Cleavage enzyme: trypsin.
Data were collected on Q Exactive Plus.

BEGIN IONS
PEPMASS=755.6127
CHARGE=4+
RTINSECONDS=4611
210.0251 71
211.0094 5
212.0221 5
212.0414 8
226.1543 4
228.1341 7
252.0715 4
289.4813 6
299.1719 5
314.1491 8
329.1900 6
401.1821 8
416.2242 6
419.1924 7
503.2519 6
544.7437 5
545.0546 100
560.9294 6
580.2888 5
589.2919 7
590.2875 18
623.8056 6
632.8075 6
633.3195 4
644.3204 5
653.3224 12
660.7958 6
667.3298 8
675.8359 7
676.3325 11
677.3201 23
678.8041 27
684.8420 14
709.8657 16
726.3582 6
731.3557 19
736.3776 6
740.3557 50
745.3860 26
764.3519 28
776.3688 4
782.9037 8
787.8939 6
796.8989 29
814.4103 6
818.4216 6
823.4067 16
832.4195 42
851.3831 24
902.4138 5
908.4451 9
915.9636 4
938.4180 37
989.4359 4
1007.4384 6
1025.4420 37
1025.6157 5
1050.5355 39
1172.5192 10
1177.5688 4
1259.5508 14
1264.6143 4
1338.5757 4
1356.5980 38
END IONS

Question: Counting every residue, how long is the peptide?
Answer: Its length is 30 residues.

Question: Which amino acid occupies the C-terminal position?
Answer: R, arginine.

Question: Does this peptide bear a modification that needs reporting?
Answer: No, none.

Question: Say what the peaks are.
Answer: 329.1900 y3; 416.2242 y4; 503.2519 y5; 590.2875 y6; 677.3201 y7; 764.3519 y8; 851.3831 y9; 938.4180 y10; 1025.4420 y11; 1172.5192 y12; 1259.5508 y13; 1356.5980 y14; 678.8041 y14²⁺; 908.4451 b8; 1177.5688 b11; 589.2919 b11²⁺; 1264.6143 b12; 632.8075 b12²⁺; 676.3325 b13²⁺; 740.3557 b14²⁺; 796.8989 b15²⁺; 832.4195 b16²⁺; 1007.4384 y11-H2O; 1338.5757 y14-H2O; 580.2888 b11-H2O²⁺; 623.8056 b12-H2O²⁺; 667.3298 b13-H2O²⁺; 731.3557 b14-H2O²⁺; 787.8939 b15-H2O²⁺; 823.4067 b16-H2O²⁺; 226.1543 internal-PK; 419.1924 internal-PSFS

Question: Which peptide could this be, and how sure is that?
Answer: SSPKEELHPTASSQLAPSFSSSSSSSSGPR
Assignment confidence: very strong
Alternative assignments: none close

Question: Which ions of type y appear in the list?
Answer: y3, y4, y5, y6, y7, y8, y9, y10, y11, y12, y13 and y14.

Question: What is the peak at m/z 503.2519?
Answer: The ion y5 accounts for m/z 503.2519: the last 5 residues (SSGPR), charge 1+.

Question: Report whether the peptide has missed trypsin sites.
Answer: The peptide has 1, after K4.

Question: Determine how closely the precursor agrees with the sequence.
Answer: Against the calculated m/z of 755.6114, the error is +1.7 ppm.